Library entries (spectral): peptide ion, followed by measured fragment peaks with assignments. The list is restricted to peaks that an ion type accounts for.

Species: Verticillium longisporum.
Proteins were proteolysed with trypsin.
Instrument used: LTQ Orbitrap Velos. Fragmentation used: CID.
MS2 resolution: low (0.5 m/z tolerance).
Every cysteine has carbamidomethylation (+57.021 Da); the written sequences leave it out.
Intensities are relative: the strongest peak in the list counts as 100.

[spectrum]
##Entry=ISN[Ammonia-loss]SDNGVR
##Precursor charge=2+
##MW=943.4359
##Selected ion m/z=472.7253
Peak	mass/charge	I(rel)	label
1	173.10	6	a2
2	201.22	12	b2
3	331.48	3	y3
4	372.93	13	y7²⁺
5	428.38	8	y4-NH3
6	445.51	20	y4
7	463.65	82	prec-H2O²⁺
8	500.31	9	b5
9	614.27	4	b6
10	744.46	74	y7
11	745.32	3	y7 iso1
12	770.29	5	b8
13	831.55	100	y8
Est. probability: 0.85